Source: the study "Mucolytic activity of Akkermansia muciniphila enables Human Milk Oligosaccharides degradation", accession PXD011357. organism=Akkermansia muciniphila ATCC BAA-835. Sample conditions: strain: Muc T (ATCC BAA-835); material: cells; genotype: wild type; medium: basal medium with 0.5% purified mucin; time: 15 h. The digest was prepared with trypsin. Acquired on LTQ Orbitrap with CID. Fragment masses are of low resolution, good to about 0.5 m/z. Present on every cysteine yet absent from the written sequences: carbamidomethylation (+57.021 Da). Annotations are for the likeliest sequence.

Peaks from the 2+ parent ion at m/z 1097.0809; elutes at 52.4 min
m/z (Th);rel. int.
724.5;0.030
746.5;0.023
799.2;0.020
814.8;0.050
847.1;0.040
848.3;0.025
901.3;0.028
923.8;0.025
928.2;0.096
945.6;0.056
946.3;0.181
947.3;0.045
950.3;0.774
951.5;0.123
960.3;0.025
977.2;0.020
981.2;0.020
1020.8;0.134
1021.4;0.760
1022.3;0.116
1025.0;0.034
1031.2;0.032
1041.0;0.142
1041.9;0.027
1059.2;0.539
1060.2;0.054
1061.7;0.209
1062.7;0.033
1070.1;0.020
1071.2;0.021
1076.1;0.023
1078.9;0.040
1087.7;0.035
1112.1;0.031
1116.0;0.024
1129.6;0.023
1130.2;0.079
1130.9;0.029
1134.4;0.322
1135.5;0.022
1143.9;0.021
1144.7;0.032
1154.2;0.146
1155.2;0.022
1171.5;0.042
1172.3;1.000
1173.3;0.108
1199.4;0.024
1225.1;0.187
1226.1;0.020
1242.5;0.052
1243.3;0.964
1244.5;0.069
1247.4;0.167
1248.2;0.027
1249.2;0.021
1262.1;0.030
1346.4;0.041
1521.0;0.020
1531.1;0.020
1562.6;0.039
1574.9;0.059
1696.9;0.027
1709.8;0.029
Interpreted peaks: 950.3: y8, 1021.4: y9, 1134.4: y10, 1247.4: y11, 1346.4: y12, 1562.6: y14, 1709.8: y15, 946.3: b9, 1059.2: b10, 1172.3: b11, 1243.3: b12, 928.2: b9-H2O, 951.5: y8+i, 1022.3: y9+i, 1060.2: b10+i, 1135.5: y10+i, 1173.3: b11+i, 1244.5: b12+i, 1248.2: y11+i
Peptide: VLSAIFTDVIIAPEYDAEAR (probable)
PTMs: none
Precursor error: +4.9 ppm
From protein: Bifunctional purine biosynthesis protein PurH (purH, B2URE6)
Location: 316-335
Protein's organism: Akkermansia muciniphila